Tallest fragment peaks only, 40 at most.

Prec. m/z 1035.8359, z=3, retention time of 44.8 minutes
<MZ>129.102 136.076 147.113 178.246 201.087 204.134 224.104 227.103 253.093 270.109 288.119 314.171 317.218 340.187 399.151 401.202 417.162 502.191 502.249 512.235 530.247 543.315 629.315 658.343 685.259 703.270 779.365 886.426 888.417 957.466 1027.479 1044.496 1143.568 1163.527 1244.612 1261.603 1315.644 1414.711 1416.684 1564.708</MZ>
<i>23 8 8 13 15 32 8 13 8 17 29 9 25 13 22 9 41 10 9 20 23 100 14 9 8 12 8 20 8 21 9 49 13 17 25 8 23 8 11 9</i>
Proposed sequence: ESAEIVGDNYDKIEQVATVSANNDPEIGK
Confidence in the match: near certain
Chemical formula: C131H209N35O52
Theoretical neutral mass: 3104.4786 Da
Mass error: +2.3 ppm
Intensity explained: 83%
Bonds covered: 16 of 28
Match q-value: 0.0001
Neutral mass: 3104.486 Da
Peak identities: y1 = 147.11, y2 = 204.13, y3 = 317.22, y5 = 543.32, y6 = 658.34, y8 = 886.43, y9 = 957.47, y10 = 1044.50, y11 = 1143.57, y12 = 1244.61, y13 = 1315.64, y14 = 1414.71, b3 = 288.12, b4 = 417.16, b5 = 530.25, b6 = 629.32, y1-H2O = 129.10, y10-NH3 = 1027.48, b3-H2O = 270.11, b4-H2O = 399.15, b5-H2O = 512.24, a5 = 502.25, internal AE = 201.09, internal PE = 227.10, internal AEI = 314.17, internal PEI = 340.19, internal SAEI = 401.20, imm. Y = 136.08

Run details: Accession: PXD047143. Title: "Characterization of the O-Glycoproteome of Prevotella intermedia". Species: Prevotella intermedia ATCC 25611 = DSM 20706. The sample: strain: ATCC 25611. Cleavage enzyme: trypsin. Instrument for these spectra: Orbitrap Fusion Lumos.